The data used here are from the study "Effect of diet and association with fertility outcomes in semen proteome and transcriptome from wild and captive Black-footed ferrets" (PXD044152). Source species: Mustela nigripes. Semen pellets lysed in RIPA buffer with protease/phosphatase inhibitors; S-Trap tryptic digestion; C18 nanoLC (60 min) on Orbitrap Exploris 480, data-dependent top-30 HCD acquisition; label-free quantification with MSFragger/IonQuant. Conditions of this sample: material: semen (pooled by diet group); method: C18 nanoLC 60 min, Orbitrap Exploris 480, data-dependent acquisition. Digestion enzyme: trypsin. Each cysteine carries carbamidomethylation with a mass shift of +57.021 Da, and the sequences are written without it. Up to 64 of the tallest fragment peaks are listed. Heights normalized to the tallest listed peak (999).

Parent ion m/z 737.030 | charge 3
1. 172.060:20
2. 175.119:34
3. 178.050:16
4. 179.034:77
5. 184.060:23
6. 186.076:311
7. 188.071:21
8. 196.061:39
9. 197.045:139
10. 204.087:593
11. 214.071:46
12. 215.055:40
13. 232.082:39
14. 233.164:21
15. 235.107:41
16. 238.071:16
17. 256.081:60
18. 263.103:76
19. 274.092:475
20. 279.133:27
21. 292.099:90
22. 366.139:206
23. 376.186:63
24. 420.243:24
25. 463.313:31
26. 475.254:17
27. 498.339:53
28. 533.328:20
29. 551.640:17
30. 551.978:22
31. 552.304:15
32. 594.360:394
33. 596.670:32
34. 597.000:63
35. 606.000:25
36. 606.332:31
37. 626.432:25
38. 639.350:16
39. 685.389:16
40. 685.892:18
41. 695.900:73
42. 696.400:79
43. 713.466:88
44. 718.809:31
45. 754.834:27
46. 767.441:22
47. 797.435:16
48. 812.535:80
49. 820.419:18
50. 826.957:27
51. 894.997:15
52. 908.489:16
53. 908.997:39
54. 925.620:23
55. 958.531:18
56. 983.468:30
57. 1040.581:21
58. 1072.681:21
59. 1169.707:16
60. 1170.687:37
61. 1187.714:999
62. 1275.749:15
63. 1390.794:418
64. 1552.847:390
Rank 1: DFIVS[Glycan:O-HexNAc2Hex2NeuAc1]KPILR
Estimated confidence: probable
Alternative assignments: n/a
Mods: O-linked sugar of composition HexNAc2Hex2NeuAc1 on S5
Elemental formula: C95H157N17O42
Theoretical neutral mass: 2208.0672 Da
Share of listed intensity explained: 72%
Residues the ladder does not order: P7-L9
Annotated peaks: 175.119 is y1, 186.076 is HexNAc-H2O, 204.087 is HexNAc, 235.107 is a2, 263.103 is b2, 274.092 is NeuAc-H2O, 292.099 is NeuAc, 366.139 is HexHexNAc, 376.186 is b3, 463.313 is y8^2+, 475.254 is b4, 498.339 is y4, 594.360 is Y0^2+, 626.432 is y5, 695.900 is Y1^2+, 696.400 is Y1^2+ isotope, 713.466 is y6, 812.535 is y7, 925.620 is y8, 1072.681 is y9, 1187.714 is Y0, 1390.794 is Y1